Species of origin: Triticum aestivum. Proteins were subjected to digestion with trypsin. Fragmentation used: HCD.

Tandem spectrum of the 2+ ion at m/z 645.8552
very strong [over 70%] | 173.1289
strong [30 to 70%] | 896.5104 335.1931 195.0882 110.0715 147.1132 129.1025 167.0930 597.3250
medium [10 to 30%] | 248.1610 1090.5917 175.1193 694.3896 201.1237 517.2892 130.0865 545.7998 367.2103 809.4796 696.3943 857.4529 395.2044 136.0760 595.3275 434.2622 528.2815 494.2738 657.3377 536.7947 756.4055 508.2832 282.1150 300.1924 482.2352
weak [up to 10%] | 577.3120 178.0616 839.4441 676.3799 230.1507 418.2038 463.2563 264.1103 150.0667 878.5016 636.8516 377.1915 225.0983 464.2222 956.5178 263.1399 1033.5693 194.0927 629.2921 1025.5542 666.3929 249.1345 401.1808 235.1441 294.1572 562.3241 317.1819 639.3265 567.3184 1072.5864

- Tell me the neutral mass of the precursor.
  1289.696 Da, where the mass equals 2 times (m/z − 1.00728).

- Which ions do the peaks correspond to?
  147.11,y1 +K
248.16,y2 +T
335.19,y3 +S
434.26,y4 +V
597.33,y5 +Y
696.39,y6 +V
809.48,y7 +L
896.51,y8 +S
1033.57,y9 +H
517.29,y9^2+
1090.59,y10 +G
545.80,y10^2+
201.12,b2 +TV
395.20,b4 +GH
482.24,b5 +S
694.39,b7 +LV
857.45,b8 +Y
956.52,b9 +V
129.10,y1-H2O
130.09,y1-NH3
317.18,y3-H2O
878.50,y8-H2O
508.28,y9-H2O^2+
1072.59,y10-H2O
536.79,y10-H2O^2+
377.19,b4-H2O
464.22,b5-H2O
577.31,b6-H2O
676.38,b7-H2O
839.44,b8-H2O
173.13,a2
230.15,a3
367.21,a4
666.39,a7
636.85,p-H2O^2+
167.09,internal-GH-CO
195.09,internal-GH
225.10,internal-HS
235.14,internal-VY-CO
263.14,internal-VY
294.16,internal-VGH
300.19,internal-SLV
463.26,internal-SLVY
110.07,imm(H)
136.08,imm(Y)

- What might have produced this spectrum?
  TVGHSLVYVSTK [99%]